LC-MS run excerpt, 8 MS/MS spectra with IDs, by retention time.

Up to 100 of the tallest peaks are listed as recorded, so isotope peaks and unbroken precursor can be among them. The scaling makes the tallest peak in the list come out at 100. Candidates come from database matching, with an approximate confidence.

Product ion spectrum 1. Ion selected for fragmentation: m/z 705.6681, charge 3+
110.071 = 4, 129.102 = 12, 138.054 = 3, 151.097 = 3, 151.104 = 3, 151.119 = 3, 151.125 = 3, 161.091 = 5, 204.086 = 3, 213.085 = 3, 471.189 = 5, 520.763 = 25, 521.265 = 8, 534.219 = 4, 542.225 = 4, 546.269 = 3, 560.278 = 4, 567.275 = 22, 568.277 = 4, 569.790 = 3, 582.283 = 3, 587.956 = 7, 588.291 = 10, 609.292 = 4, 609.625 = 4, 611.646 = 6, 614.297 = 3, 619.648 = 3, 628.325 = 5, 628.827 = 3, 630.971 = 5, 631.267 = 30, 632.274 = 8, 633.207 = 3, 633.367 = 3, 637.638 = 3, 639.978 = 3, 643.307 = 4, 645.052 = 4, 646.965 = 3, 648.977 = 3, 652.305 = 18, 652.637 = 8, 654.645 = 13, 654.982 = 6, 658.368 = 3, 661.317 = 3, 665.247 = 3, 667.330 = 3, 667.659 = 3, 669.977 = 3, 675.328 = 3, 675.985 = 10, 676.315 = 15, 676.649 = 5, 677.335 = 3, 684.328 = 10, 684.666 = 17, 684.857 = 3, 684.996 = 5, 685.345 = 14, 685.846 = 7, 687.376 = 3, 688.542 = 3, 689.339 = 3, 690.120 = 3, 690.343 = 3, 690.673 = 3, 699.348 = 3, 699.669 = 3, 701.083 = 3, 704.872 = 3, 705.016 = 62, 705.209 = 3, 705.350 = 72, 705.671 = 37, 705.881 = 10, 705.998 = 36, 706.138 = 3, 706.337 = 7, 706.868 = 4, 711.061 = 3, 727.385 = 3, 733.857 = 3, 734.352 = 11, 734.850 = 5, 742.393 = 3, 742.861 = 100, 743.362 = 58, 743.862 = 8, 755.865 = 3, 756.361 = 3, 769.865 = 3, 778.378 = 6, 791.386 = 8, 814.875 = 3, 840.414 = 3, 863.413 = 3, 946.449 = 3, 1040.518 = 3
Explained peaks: 161.091 -> y2; 471.189 -> PPM(ox)E internal; 520.763 -> b10^2+; 521.265 -> b10^2+ iso1; 534.219 -> y5; 542.225 -> PPM(ox)EA internal; 567.275 -> y6-64; 568.277 -> y6-64 iso1; 628.325 -> b12^2+; 628.827 -> b12^2+ iso1; 631.267 -> y6; 632.274 -> y6 iso1; 684.328 -> parent-64^3+; 684.666 -> parent-64^3+ iso1; 684.996 -> parent-64^3+ iso2; 685.345 -> b13^2+; 685.846 -> b13^2+ iso1; 733.857 -> b14-18^2+; 734.352 -> b14-17^2+; 734.850 -> b14-17^2+ iso1; 742.861 -> b14^2+; 743.362 -> b14^2+ iso1; 743.862 -> b14^2+ iso2; 791.386 -> b15^2+; 1040.518 -> b10
Candidate sequences:
* DVRRGNVAGDSKNDPPM(ox)EAA - very likely, 90%
Calculated monoisotopic mass: 2113.9811 Da | Bond coverage: 6 of 19 | Measured neutral mass: 2113.982 Da

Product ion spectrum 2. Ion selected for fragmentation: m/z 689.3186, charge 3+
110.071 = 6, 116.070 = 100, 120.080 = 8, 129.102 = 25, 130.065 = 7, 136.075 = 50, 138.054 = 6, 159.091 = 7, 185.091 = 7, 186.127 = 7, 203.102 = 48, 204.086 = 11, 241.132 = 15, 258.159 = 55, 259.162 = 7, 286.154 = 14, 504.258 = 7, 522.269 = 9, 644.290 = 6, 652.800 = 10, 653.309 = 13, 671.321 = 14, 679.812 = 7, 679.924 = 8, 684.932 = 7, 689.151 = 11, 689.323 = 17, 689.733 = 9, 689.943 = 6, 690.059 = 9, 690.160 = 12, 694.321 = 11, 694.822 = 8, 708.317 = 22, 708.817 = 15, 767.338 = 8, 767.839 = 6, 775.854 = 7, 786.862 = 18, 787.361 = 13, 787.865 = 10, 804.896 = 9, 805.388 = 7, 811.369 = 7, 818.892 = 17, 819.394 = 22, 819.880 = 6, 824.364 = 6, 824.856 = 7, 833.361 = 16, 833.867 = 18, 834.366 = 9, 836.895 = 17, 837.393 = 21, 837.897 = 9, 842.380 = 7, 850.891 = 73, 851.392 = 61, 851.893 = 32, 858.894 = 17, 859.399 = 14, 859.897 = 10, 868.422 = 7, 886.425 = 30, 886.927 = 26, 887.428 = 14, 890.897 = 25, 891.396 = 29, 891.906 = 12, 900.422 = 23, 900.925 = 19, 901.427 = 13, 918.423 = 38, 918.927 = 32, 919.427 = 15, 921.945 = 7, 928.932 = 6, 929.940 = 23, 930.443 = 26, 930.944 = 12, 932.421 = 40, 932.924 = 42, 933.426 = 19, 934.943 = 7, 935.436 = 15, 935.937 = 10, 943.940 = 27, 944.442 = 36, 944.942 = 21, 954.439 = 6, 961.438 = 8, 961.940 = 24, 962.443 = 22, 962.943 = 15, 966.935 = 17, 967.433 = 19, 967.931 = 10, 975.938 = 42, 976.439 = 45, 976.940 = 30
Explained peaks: 116.070 -> y1; 136.075 -> imm Y; 159.091 -> imm W; 185.091 -> y2-18; 203.102 -> y2; 258.159 -> a2; 259.162 -> a2 iso1; 286.154 -> b2; 786.862 -> b13^2+; 787.361 -> b13^2+ iso1; 787.865 -> b13^2+ iso2; 833.361 -> y14-18^2+; 833.867 -> y14-18^2+ iso1; 834.366 -> y14-18^2+ iso2; 850.891 -> b14^2+; 851.392 -> b14^2+ iso1; 851.893 -> b14^2+ iso2; 858.894 -> y15-64^2+; 859.399 -> y15-64^2+ iso1; 859.897 -> y15-64^2+ iso2; 868.422 -> b7; 890.897 -> y15^2+; 891.396 -> y15^2+ iso1; 891.906 -> y15^2+ iso2; 932.421 -> b15^2+; 932.924 -> b15^2+ iso1; 933.426 -> b15^2+ iso2; 966.935 -> b16-18^2+; 967.433 -> b16-18^2+ iso1; 967.931 -> b16-18^2+ iso2; 975.938 -> b16^2+; 976.439 -> b16^2+ iso1; 976.940 -> b16^2+ iso2
Candidate sequences:
* WVPERAESRAM(ox)ENQYSP - near certain, 99%
Calculated monoisotopic mass: 2064.9323 Da | Bond coverage: 6 of 16 | Measured neutral mass: 2064.934 Da

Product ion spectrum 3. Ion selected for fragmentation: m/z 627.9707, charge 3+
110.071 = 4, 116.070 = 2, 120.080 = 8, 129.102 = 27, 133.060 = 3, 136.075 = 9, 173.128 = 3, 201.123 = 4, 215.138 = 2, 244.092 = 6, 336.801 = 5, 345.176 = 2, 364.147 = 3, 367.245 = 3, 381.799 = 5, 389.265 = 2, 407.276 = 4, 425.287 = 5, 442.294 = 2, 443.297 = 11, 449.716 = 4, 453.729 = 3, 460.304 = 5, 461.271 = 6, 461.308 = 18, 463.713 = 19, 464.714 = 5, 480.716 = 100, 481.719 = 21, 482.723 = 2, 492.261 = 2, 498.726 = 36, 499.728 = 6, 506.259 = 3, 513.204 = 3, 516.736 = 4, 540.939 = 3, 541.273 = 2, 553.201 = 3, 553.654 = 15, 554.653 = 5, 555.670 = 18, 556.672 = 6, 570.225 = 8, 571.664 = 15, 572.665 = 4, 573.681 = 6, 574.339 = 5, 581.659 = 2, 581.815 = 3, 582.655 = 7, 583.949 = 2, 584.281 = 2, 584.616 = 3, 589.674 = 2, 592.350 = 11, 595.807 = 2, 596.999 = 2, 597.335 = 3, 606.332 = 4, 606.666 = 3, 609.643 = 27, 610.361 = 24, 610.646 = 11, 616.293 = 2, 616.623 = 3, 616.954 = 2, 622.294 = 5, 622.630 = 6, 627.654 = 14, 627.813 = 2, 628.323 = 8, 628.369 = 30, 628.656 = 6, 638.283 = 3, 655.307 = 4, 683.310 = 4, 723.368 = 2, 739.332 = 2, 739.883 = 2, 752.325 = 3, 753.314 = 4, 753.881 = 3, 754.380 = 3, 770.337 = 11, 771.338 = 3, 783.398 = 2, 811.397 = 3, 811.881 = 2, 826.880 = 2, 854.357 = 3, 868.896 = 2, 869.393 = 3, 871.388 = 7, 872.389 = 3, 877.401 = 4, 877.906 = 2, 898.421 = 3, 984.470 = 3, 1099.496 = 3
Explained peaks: 110.071 -> imm H; 120.080 -> imm F; 133.060 -> y1; 136.075 -> imm Y; 244.092 -> y2-18; 345.176 -> b3; 364.147 -> TDF internal; 449.716 -> b7^2+; 506.259 -> b8^2+; 513.204 -> y4; 553.201 -> y5-17; 570.225 -> y5; 622.294 -> parent-17^3+; 622.630 -> parent-17^3+ iso1; 638.283 -> b5-17; 655.307 -> b5; 683.310 -> y6; 752.325 -> y7-18; 753.314 -> y7-17; 753.881 -> b13^2+; 754.380 -> b13^2+ iso1; 770.337 -> y7; 771.338 -> y7 iso1; 783.398 -> b6; 826.880 -> y14^2+; 854.357 -> y8-17; 868.896 -> y15-17^2+; 869.393 -> y15-17^2+ iso1; 871.388 -> y8; 872.389 -> y8 iso1; 877.401 -> y15^2+; 877.906 -> y15^2+ iso1; 898.421 -> b7; 984.470 -> y9; 1099.496 -> y10
Candidate sequences:
* KTDFYKDLTSLGHNEN - near certain, 99%
Calculated monoisotopic mass: 1880.8905 Da | Bond coverage: 13 of 15 | Measured neutral mass: 1880.890 Da

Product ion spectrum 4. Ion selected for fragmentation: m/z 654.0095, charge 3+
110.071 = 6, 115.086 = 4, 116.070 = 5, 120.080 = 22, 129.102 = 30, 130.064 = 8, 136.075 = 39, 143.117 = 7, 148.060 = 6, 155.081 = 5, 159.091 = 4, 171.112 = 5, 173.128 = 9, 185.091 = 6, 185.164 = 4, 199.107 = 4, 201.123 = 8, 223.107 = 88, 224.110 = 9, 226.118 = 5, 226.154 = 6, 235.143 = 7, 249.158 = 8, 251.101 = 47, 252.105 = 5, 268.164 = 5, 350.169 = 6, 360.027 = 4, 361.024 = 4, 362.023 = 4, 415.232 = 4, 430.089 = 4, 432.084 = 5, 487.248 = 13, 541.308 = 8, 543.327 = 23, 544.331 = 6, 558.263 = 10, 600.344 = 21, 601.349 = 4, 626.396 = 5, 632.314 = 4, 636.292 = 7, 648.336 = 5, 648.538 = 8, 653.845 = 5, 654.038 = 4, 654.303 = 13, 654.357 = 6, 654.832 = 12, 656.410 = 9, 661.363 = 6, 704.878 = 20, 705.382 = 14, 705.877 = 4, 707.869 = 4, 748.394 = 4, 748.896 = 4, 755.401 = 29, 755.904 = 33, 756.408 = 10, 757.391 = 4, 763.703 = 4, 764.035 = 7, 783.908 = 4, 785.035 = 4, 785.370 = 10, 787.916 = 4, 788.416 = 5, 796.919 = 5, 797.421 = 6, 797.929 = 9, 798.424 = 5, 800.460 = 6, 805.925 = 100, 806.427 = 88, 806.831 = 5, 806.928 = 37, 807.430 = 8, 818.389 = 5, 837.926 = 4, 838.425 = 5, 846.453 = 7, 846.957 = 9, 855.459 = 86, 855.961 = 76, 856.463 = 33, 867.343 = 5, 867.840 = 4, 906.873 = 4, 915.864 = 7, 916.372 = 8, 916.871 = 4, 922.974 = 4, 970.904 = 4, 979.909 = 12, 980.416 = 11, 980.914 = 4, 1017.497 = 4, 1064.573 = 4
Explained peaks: 116.070 -> y1; 136.075 -> imm Y; 143.117 -> LG-28 internal; 171.112 -> LG internal; 173.128 -> VT-28 internal; 201.123 -> VT internal; 223.107 -> a2; 224.110 -> a2 iso1; 251.101 -> b2; 252.105 -> b2 iso1; 350.169 -> b3; 543.327 -> y5; 544.331 -> y5 iso1; 600.344 -> y6; 601.349 -> y6 iso1; 648.336 -> parent-17^3+; 661.363 -> y12^2+; 704.878 -> y13^2+; 705.382 -> y13^2+ iso1; 705.877 -> y13^2+ iso2; 755.401 -> y14^2+; 755.904 -> y14^2+ iso1; 756.408 -> y14^2+ iso2; 796.919 -> y15-18^2+; 797.421 -> y15-18^2+ iso1; 797.929 -> y15-18^2+ iso2; 798.424 -> y15-18^2+ iso3; 800.460 -> y8; 805.925 -> y15^2+; 806.427 -> y15^2+ iso1; 806.928 -> y15^2+ iso2; 807.430 -> y15^2+ iso3; 846.453 -> y16-18^2+; 846.957 -> y16-18^2+ iso1; 855.459 -> y16^2+; 855.961 -> y16^2+ iso1; 856.463 -> y16^2+ iso2; 922.974 -> b17^2+; 1064.573 -> y10
Candidate sequences:
* SYVTTSTRTYSLGSALRP - near certain, 99%
Calculated monoisotopic mass: 1959.0062 Da | Bond coverage: 10 of 17 | Measured neutral mass: 1959.007 Da

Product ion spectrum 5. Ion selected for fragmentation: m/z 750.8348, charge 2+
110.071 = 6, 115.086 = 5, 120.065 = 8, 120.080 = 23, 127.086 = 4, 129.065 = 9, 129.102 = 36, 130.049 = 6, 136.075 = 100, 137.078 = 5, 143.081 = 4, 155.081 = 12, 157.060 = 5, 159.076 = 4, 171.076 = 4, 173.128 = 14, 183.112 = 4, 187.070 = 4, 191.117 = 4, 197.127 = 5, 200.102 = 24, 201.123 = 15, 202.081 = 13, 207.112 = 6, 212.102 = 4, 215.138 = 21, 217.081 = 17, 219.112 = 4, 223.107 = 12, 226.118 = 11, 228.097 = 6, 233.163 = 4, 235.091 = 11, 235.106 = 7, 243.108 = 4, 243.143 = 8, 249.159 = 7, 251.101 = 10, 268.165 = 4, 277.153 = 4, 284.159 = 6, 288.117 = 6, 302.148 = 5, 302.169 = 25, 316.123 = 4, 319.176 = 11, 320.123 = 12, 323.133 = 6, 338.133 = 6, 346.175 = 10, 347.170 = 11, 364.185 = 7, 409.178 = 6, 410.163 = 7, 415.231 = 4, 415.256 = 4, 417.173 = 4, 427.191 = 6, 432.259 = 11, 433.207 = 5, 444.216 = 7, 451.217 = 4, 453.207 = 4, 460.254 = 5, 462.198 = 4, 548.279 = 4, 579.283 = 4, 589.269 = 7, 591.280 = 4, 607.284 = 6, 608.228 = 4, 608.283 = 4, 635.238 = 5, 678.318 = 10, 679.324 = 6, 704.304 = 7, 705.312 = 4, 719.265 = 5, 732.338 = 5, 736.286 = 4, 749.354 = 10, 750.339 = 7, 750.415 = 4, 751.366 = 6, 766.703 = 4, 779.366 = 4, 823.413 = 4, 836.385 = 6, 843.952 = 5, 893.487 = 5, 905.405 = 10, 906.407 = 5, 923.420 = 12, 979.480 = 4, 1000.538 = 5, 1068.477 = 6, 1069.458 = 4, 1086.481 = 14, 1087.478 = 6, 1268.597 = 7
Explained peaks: 120.065 -> y1; 120.080 -> imm F; 129.065 -> b2; 136.075 -> imm Y; 137.078 -> imm Y iso1; 200.102 -> b3; 217.081 -> y2-18; 235.091 -> y2; 288.117 -> y3-18; 319.176 -> a4; 347.170 -> b4; 432.259 -> a5; 460.254 -> b5
Candidate sequences:
* GAAFLTDYNNQADT - very likely, 90%
Calculated monoisotopic mass: 1499.6529 Da | Bond coverage: 6 of 13 | Measured neutral mass: 1499.655 Da

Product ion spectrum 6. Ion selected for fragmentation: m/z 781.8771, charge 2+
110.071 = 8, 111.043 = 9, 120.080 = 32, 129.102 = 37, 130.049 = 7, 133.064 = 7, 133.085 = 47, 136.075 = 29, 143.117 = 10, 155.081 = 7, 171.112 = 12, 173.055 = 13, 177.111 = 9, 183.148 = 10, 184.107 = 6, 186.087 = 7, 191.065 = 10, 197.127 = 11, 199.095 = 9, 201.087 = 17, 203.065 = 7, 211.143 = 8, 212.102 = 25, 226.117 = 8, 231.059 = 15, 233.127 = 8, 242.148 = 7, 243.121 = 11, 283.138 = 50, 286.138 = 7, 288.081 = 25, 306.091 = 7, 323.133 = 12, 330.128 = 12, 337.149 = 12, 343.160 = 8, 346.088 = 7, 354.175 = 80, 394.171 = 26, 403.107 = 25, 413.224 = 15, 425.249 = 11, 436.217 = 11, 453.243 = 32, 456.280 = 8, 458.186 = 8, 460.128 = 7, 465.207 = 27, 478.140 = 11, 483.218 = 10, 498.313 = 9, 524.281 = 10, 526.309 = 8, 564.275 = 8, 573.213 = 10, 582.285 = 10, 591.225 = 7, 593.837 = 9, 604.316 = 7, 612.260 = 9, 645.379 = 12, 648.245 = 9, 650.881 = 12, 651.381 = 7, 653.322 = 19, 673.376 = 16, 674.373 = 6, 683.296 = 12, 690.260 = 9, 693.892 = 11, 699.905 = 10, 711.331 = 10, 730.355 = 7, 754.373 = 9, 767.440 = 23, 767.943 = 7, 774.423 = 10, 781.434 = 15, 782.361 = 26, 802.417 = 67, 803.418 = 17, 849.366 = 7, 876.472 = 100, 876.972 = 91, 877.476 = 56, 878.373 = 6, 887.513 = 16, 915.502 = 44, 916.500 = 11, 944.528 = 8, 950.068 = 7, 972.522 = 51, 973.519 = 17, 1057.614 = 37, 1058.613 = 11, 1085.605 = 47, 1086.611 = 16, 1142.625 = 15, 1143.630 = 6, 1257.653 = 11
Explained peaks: 120.080 -> imm F; 173.055 -> y2-18; 191.065 -> y2; 286.138 -> LGD internal; 288.081 -> y3-18; 306.091 -> y3; 343.160 -> GLGD internal; 346.088 -> DDD internal; 403.107 -> y4-18; 413.224 -> b4; 460.128 -> y5-18; 478.140 -> y5; 498.313 -> a5; 526.309 -> b5; 573.213 -> y6-18; 591.225 -> y6; 645.379 -> a6; 648.245 -> y7; 673.376 -> b6; 774.423 -> a7; 802.417 -> b7; 803.418 -> b7 iso1; 915.502 -> b8; 916.500 -> b8 iso1; 944.528 -> a9; 972.522 -> b9; 973.519 -> b9 iso1; 1057.614 -> a10; 1058.613 -> a10 iso1; 1085.605 -> b10; 1086.611 -> b10 iso1; 1142.625 -> b11; 1143.630 -> b11 iso1; 1257.653 -> b12
Candidate sequences:
* GAQRIFELGLGDDDG - near certain, 99%
Calculated monoisotopic mass: 1561.7372 Da | Bond coverage: 10 of 14 | Measured neutral mass: 1561.740 Da

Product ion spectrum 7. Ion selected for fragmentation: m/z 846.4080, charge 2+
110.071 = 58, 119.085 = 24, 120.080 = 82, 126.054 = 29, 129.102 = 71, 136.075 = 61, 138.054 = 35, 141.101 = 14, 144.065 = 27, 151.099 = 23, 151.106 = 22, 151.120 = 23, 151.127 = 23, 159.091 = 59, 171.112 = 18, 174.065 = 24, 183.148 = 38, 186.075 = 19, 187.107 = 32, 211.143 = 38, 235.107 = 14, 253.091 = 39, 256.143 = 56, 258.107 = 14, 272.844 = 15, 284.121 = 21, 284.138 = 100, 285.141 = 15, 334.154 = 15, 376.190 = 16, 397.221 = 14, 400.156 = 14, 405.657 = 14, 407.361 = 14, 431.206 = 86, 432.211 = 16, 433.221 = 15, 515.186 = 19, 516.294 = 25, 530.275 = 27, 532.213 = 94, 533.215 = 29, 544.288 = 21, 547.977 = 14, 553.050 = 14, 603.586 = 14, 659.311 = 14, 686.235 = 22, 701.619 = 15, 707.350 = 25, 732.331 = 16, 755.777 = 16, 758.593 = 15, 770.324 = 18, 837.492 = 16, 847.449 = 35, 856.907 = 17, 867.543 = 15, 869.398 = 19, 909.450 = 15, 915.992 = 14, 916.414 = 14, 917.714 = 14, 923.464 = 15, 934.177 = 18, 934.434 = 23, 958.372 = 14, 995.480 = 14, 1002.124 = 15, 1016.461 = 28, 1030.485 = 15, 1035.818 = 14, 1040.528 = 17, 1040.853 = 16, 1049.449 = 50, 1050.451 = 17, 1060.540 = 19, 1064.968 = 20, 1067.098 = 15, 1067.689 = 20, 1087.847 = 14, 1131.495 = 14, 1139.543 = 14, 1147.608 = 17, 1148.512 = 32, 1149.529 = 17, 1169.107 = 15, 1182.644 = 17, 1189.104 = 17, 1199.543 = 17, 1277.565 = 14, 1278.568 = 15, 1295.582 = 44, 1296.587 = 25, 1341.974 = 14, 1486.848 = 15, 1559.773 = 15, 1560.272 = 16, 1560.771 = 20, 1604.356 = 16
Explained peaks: 110.071 -> imm H; 120.080 -> imm F; 159.091 -> imm W; 183.148 -> a2; 211.143 -> b2; 397.221 -> b3; 400.156 -> HDF internal; 431.206 -> PWF internal; 432.211 -> PWF internal iso1; 433.221 -> WFV internal; 515.186 -> y4-17; 516.294 -> a4; 530.275 -> PWFV internal; 532.213 -> y4; 533.215 -> y4 iso1; 544.288 -> b4; 732.331 -> y12-18^2+; 1049.449 -> y9; 1050.451 -> y9 iso1; 1131.495 -> y10-17; 1148.512 -> y10; 1277.565 -> y11-18; 1278.568 -> y11-17; 1295.582 -> y11; 1296.587 -> y11 iso1
Candidate sequences:
* IPWFVSDTTIHDFN - very likely, 90%
Calculated monoisotopic mass: 1690.7991 Da | Bond coverage: 5 of 13 | Measured neutral mass: 1690.801 Da

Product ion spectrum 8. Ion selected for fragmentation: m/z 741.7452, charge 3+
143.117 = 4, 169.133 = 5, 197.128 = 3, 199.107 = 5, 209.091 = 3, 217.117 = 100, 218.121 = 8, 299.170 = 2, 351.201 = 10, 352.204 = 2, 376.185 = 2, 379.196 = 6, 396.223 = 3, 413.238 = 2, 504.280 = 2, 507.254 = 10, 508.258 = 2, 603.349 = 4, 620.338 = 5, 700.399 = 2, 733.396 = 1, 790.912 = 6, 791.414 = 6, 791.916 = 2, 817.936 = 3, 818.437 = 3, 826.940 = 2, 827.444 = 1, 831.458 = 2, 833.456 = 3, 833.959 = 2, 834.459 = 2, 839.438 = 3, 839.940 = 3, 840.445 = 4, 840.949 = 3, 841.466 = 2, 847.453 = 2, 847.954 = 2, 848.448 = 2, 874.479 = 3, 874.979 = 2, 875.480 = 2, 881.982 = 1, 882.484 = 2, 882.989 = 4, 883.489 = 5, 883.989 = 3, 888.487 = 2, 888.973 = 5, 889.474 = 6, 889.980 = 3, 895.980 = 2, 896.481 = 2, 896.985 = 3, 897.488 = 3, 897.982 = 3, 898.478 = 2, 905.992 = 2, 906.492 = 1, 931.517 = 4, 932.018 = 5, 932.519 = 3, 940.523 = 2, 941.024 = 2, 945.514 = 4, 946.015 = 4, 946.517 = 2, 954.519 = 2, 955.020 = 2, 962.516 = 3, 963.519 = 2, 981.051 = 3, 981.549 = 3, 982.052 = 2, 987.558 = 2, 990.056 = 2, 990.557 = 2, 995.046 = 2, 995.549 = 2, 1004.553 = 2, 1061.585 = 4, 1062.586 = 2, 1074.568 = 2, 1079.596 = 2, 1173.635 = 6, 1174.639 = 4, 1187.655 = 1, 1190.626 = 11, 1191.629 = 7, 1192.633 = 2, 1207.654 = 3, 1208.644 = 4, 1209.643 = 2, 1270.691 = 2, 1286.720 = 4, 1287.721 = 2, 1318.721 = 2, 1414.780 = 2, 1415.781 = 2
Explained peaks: 169.133 -> VP-28 internal; 197.128 -> VP internal; 199.107 -> a2; 209.091 -> b2-18; 217.117 -> y2; 218.121 -> y2 iso1; 299.170 -> GLQ internal; 376.185 -> FDL internal; 379.196 -> b4-18; 396.223 -> PGLQ internal; 413.238 -> y4; 504.280 -> VEKF internal; 507.254 -> b5-18; 508.258 -> b5-18 iso1; 620.338 -> b6-18; 700.399 -> y12^2+; 733.396 -> b12-18^2+; 790.912 -> b13-18^2+; 791.414 -> b13-18^2+ iso1; 791.916 -> b13-18^2+ iso2; 841.466 -> y14-17^2+; 847.453 -> b14-18^2+; 847.954 -> b14-18^2+ iso1; 896.985 -> b15-18^2+; 897.488 -> b15-18^2+ iso1; 905.992 -> b15^2+; 906.492 -> b15^2+ iso1; 945.514 -> b16-18^2+; 946.015 -> b16-18^2+ iso1; 946.517 -> b16-18^2+ iso2; 954.519 -> b16^2+; 955.020 -> b16^2+ iso1; 962.516 -> b8-18; 963.519 -> b8-18 iso1; 990.056 -> y17-18^2+; 990.557 -> y17-18^2+ iso1; 995.046 -> b17-18^2+; 995.549 -> b17-18^2+ iso1; 1061.585 -> b9-18; 1062.586 -> b9-18 iso1; 1079.596 -> b9; 1190.626 -> b10-18; 1191.629 -> b10-18 iso1; 1192.633 -> b10-18 iso2; 1208.644 -> b10; 1209.643 -> b10 iso1; 1318.721 -> b11-18
Candidate sequences:
* EPGLQIWRVEKFDLVPVPT - very likely, 90%
Calculated monoisotopic mass: 2222.2099 Da | Bond coverage: 6 of 18 | Measured neutral mass: 2222.214 Da

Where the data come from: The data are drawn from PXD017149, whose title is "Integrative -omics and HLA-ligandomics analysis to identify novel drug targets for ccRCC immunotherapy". Sampled organism(s): Homo sapiens. HLA ligandomics of clear cell renal cell carcinoma tumors, paired non-tumor kidney tissue and benign tissues was used to find tumor-exclusive HLA-presented peptides. These were intersected with ccRCC-enriched pathway genes from transcriptomics to propose immunotherapy targets. HLA class I (W6/32) and class II (Tü39, L243) peptide complexes immunoaffinity purified from tissue; peptides analysed by reversed-phase nanoLC-MS/MS on LTQ Orbitrap, five technical replicates per sample; Proteome Discoverer search, unspecific cleavage, 5% FDR. Sample conditions: material: tumor tissue; clinical group: clear cell renal cell carcinoma; extract: HLA class II peptides (Tü39 and L243 immunoprecipitation). Was there a digestion step? No, the peptides were measured without protease treatment. Instrument: LTQ Orbitrap (fragmentation by HCD).